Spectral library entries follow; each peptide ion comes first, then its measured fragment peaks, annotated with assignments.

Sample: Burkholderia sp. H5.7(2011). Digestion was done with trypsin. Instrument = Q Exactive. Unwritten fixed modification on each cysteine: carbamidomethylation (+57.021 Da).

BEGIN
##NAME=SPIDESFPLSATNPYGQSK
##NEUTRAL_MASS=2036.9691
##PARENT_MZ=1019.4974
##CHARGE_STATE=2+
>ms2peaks
'157.097' '10' "a2", '183.149' '7' "internal PI-CO", '185.093' '12' "b2", '211.144' '5' "internal PI", '234.145' '3' "y2"
'245.077' '2' "internal DE", '280.166' '3' "b3-H2O", '298.176' '8' "b3", '303.655' '3', '303.688' '2'
'314.101' '2' "internal DES-H2O", '326.171' '19' "internal PID", '332.109' '3' "internal DES", '392.179' '2', '401.132' '2'
'413.204' '19' "b4", '419.225' '11' "y4", '446.200' '2', '455.213' '16' "internal PIDE", '514.252' '7' "a5"
'524.236' '6' "b5-H2O", '542.247' '21' "b5", '584.300' '2', '593.257' '3', '594.251' '2'
'611.266' '14' "b6-H2O", '629.278' '15' "b6", '644.294' '2', '661.329' '3' "y6-H2O", '671.305' '5'
'679.343' '45' "y6", '730.341' '6', '731.330' '3', '740.325' '3', '748.344' '8'
'758.336' '12' "b7-H2O", '759.329' '3', '776.346' '9' "b7", '793.381' '12' "y7", '894.427' '11' "y8"
'965.470' '14' "y9", '1052.504' '22' "y10", '1165.589' '3' "y11", '1244.615' '6', '1245.617' '10'
'1262.642' '100' "y12", '1409.711' '13' "y13", '1410.713' '14' "y13 isotope", '1496.747' '12' "y14", '1497.726' '7'
'1625.776' '2' "y15", '1740.790' '6'
END
Reliability: 0.99

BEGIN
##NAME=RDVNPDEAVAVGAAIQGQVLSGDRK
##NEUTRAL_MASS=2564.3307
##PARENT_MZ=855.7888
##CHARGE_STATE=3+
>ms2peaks
'186.088' '9' "internal QG", '228.135' '17' "internal QV", '242.151' '9' "internal IQ", '299.173' '11' "internal IQG", '303.214' '28' "y2"
'313.188' '7' "internal AIQ", '413.688' '26' "b7^2+", '449.207' '53' "b8^2+", '475.265' '13' "y4", '485.247' '21' "b4"
'498.277' '8', '498.742' '71' "b9^2+", '534.261' '72' "b10^2+", '535.784' '13' "y10-NH3^2+", '544.294' '12' "y10^2+"
'562.295' '35' "y5", '583.795' '28' "b11^2+", '600.839' '13' "y11^2+", '612.305' '62' "b12^2+", '636.359' '12' "y12^2+"
'647.824' '26' "b13^2+", '675.379' '37' "y6", '683.343' '16' "b14^2+", '697.325' '18' "b6", '700.389' '11' "y14^2+"
'700.889' '11' "y14^2+ isotope", '749.924' '7' "y15^2+", '750.422' '11' "y15^2+ isotope", '774.450' '25' "y7", '826.367' '27' "b7"
'831.438' '10', '850.118' '8' "precursor-NH3^3+", '897.407' '79' "b8", '902.505' '13' "y8", '942.504' '9' "y9-NH3"
'959.528' '100' "y9", '968.484' '7' "a9", '996.476' '46' "b9", '1067.513' '78' "b10", '1070.560' '21' "y10-NH3"
'1087.589' '88' "y10", '1138.583' '10' "a11", '1165.623' '7', '1166.588' '28' "b11", '1200.672' '43' "y11"
'1202.694' '10', '1223.606' '11' "b12", '1224.606' '12' "b12 isotope", '1266.660' '11', '1271.706' '29' "y12"
'1294.638' '14' "b13", '1337.674' '7', '1342.748' '12' "y13", '1343.770' '9', '1365.680' '29' "b14"
'1366.688' '32' "b14 isotope", '1399.770' '50' "y14", '1400.775' '51' "y14 isotope", '1478.763' '13' "b15", '1479.770' '19' "b15 isotope"
'1498.831' '10' "y15", '1499.838' '14' "y15 isotope", '1569.890' '10', '1570.879' '12'
END
Reliability: 0.99

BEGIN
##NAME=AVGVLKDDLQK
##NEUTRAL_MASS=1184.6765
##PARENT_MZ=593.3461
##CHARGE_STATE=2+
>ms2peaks
'84.045' '39' "imm(Q-NH3)", '84.081' '35' "imm(K-NH3)", '86.097' '43' "imm(L/I)", '101.071' '26' "imm(Q)", '128.082' '9'
'129.066' '28', '129.102' '80' "y1-H2O", '130.086' '26' "y1-NH3", '136.076' '65', '143.118' '100' "a2"
'146.092' '14', '147.113' '50' "y1", '171.113' '38' "b2", '175.119' '10', '186.124' '7'
'195.077' '10', '204.134' '25', '208.049' '9', '211.119' '10', '212.103' '11'
'217.137' '10', '228.134' '50' "b3", '239.113' '19', '240.097' '34', '242.187' '7'
'257.125' '6', '258.144' '12' "y2-NH3", '261.156' '91', '275.171' '6' "y2", '299.207' '28' "a4"
'327.202' '18' "b4", '341.219' '7', '374.241' '26', '388.255' '12' "y3", '393.140' '14'
'472.243' '7' "internal LKDD", '503.283' '8' "y4", '508.292' '27' "y9^2+", '517.206' '8', '537.305' '12'
'557.828' '11' "y10^2+", '584.272' '22', '584.772' '32', '585.291' '8', '618.307' '19' "y5"
'631.241' '11', '651.348' '18', '713.386' '7', '729.357' '7', '741.416' '8'
'746.405' '30' "y6", '766.375' '20', '794.309' '19', '798.433' '10' "b8", '809.352' '10'
'859.487' '44' "y7", '869.471' '8', '873.409' '7', '907.393' '7', '911.512' '7' "b9"
'929.431' '20', '930.439' '20', '941.429' '9', '1015.578' '41' "y9"
END
Reliability: 0.99